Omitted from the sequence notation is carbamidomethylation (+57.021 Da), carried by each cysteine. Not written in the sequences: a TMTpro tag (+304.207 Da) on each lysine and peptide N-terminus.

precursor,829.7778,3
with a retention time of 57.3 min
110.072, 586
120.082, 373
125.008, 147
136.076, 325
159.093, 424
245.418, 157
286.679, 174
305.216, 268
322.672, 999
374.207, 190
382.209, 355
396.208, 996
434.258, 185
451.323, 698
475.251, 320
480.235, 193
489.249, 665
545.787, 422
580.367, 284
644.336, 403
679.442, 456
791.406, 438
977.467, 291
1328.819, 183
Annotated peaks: y1 451.323; y2 580.367; y3 679.442; b3 644.336; b3^2 322.672; b4 791.406; b4^2 396.208; b5^2 489.249; b6^2 545.787; Imm-H 110.072; Imm-F 120.082; Imm-W 159.093; intact tag 305.216
Interpretation: SHDFWLLFDDDIVEK
ID confidence: confident
PTMs: only the fixed ones | Calculated mass: 2486.2979 Da | Share of listed intensity explained: 74% | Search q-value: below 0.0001

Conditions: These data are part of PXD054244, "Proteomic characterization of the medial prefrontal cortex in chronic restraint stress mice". Sample origin: Mus musculus. Experimental condition: material: medial prefrontal cortex. Proteins were cut into peptides with trypsin. The peptides were measured on Orbitrap Fusion Lumos.